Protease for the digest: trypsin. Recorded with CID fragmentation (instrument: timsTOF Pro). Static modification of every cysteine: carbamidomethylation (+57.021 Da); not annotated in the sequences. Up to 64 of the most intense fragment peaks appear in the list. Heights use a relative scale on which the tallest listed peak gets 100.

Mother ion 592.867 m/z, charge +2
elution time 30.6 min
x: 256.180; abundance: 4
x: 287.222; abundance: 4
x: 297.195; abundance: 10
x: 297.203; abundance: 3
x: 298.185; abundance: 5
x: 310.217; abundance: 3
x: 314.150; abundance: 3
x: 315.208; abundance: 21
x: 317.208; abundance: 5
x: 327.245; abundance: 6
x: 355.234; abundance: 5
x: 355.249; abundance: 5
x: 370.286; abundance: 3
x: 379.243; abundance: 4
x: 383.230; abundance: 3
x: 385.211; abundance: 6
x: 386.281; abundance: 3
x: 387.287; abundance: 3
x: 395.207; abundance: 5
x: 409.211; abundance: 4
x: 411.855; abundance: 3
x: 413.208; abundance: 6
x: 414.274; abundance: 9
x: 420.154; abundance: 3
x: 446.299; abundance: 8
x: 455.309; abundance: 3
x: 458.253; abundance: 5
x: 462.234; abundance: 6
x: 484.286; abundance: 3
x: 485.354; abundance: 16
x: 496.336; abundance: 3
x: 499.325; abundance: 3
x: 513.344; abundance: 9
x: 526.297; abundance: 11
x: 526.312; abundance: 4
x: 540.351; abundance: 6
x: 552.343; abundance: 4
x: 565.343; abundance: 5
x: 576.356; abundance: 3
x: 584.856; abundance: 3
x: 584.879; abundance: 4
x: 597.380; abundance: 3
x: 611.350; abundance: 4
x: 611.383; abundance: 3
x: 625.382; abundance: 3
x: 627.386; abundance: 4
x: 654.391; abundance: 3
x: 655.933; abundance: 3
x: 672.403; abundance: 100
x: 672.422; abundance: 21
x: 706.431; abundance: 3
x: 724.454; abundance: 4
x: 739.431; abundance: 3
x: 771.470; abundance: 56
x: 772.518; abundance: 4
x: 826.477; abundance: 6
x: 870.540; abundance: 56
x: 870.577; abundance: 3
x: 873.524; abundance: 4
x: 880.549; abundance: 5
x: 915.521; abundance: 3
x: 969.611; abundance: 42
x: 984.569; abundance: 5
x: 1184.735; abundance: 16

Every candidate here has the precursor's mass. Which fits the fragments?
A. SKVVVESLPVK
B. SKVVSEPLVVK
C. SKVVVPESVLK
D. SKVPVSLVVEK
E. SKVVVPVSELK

C
Match counts for b and y ions: 7 for A, 5 for B, 10 for C, 3 for D and 8 for E.

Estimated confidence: almost certain
Explained peaks: 297.195 b3-H2O, 298.185 b3-NH3, 315.208 b3, 327.245 int. KVV, 386.281 a4, 413.208 int. VPES, 414.274 b4, 446.299 y4, 485.354 a5, 513.344 b5, 526.297 int. PESVL, 540.351 y10-H2O++, 654.391 y6-H2O, 672.403 y6, 739.431 b7, 771.470 y7, 826.477 b8, 870.540 y8, 969.611 y9, 1184.735 parent